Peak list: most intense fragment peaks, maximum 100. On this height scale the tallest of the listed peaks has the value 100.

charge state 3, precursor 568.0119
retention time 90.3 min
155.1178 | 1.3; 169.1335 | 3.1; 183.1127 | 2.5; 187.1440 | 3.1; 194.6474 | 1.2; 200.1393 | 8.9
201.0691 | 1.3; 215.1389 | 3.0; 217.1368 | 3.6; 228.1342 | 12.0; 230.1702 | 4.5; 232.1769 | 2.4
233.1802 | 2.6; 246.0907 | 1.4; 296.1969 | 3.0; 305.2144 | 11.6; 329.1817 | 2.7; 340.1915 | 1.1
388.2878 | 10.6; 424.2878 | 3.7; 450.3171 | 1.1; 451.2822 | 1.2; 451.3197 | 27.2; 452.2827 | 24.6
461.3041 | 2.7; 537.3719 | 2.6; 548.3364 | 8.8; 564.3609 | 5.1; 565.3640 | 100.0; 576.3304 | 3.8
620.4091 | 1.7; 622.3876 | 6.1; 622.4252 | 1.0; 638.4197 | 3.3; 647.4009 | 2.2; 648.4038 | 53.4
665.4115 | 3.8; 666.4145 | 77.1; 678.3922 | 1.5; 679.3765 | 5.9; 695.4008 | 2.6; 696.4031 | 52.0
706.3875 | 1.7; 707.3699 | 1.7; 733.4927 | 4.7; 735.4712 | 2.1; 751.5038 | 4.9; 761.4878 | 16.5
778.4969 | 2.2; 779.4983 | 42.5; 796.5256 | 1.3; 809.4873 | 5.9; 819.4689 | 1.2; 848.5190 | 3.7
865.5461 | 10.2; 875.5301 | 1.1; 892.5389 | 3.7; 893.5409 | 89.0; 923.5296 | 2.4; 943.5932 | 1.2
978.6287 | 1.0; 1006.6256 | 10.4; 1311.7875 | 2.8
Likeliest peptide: [+304.2071]-FLTLNIMNK[+304.2071]
Confidence: 0.99
Precursor error: -0.3 ppm; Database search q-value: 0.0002; Protein match: Prolyl endopeptidase-like (Prepl, Q5HZA6); Measured neutral mass: 1701.014 Da; Residues whose order the peaks leave open: M7-N8
Marked peaks: 187.1440 (LT-CO internal) | 200.1393 (LN-CO internal) | 215.1389 (LT internal) | 228.1342 (LN internal) | 246.0907 (MN internal) | 305.2144 (tag ion) | 329.1817 (TLN internal) | 340.1915 (y3-NH3++) | 424.2878 (a1) | 451.3197 (y1) | 452.2827 (b1) | 537.3719 (a2) | 548.3364 (y2-NH3) | 565.3640 (b2) | 638.4197 (a3) | 648.4038 (b3-H2O) | 666.4145 (b3) | 678.3922 (y3-H2O) | 679.3765 (y3-NH3) | 696.4031 (y3) | 751.5038 (a4) | 761.4878 (b4-H2O) | 779.4983 (b4) | 809.4873 (y4) | 865.5461 (a5) | 875.5301 (b5-H2O) | 893.5409 (b5) | 923.5296 (y5) | 978.6287 (a6) | 1006.6256 (b6)

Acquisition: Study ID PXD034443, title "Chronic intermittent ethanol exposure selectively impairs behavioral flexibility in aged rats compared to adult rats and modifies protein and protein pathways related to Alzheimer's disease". Material from Rattus norvegicus was analysed. Sample conditions: material: hippocampus; time: aged (70 weeks old at start); tmt mix: ethanol gavage and water gavage rats; fraction: 6. Digestion enzyme: trypsin. The instrument was Q Exactive HF.